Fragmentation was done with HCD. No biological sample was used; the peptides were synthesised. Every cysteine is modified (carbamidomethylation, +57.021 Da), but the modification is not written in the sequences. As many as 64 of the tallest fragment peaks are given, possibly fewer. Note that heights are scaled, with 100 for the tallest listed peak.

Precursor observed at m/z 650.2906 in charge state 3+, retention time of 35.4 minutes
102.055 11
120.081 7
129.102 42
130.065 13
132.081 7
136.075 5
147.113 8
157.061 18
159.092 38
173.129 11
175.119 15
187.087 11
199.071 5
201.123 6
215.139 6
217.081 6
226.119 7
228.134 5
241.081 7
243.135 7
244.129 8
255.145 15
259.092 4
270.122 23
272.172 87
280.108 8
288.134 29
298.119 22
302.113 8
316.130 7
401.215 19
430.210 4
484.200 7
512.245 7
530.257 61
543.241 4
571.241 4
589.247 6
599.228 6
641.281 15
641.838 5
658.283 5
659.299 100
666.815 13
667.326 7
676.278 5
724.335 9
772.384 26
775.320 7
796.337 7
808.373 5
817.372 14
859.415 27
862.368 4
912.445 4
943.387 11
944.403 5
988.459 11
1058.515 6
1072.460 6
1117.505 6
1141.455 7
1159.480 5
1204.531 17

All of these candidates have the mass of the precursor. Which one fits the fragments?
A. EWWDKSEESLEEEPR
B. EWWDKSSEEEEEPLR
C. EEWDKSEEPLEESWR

Final answer: A, EWWDKSEESLEEEPR. For the b and y ions, the match counts are 16 for A, 9 for B and 3 for C.

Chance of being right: 0.99
Ions assigned: 102.055 a1 | 159.092 immonium W | 173.129 internal SL-CO | 175.119 y1 | 199.071 internal SE-H2O | 201.123 internal SL | 215.139 internal LE-CO | 217.081 internal SE | 241.081 internal EE-H2O | 243.135 internal LE | 244.129 internal DK | 255.145 y2-NH3 | 259.092 internal EE | 272.172 y2 | 288.134 a2 | 298.119 b2-H2O | 302.113 internal WD | 316.130 b2 | 401.215 y3 | 430.210 y7++ | 484.200 b3-H2O | 512.245 y4-H2O | 530.257 y4 | 589.247 b9++ | 599.228 b4-H2O | 659.299 y5 | 666.815 y11++ | 724.335 y12++ | 772.384 y6 | 808.373 y13-H2O++ | 817.372 y13++ | 859.415 y7 | 943.387 b7-H2O | 988.459 y8 | 1117.505 y9 | 1159.480 b9-H2O | 1204.531 y10